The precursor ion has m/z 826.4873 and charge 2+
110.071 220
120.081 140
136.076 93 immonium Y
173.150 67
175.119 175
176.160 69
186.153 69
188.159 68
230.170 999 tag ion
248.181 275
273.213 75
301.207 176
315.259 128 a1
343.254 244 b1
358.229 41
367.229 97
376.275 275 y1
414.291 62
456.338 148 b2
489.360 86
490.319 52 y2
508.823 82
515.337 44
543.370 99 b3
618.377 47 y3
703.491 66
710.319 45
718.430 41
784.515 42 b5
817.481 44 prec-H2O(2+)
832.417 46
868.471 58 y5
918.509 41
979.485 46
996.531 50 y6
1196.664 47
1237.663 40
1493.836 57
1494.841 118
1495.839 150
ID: [+229.1629]-LLSLQSYQNK[+229.1629]
ID confidence: very strong, 99%
Modifications: a TMT 6/10/11-plex tag on the N-terminus and a TMT 6/10/11-plex tag on K10
Calculated mass: 1650.9711 Da
Intensity explained: 48%
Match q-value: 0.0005
Protein match: Extended synaptotagmin-like protein 1b (esyt1b, A0A669E2W4)
Organism: Oreochromis niloticus
Neutral mass: 1650.960 Da
Order not fixed by the main ion series: S6-Y7

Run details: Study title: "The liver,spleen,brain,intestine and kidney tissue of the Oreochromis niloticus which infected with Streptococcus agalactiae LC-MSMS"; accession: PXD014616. Origin (species): Oreochromis niloticus niloticus. Nile tilapia were infected with a virulent Streptococcus agalactiae strain (HN016) or its attenuated passage-derived strain (YM001), alongside uninfected controls, to study how the pathogen causes acute meningitis. Host tissues were analysed by TMT-labelled quantitative proteomics with high-pH peptide fractionation. The sample: fraction: 10. Proteolysis was carried out with trypsin. Fragmentation was carried out by HCD, with Q Exactive as the instrument.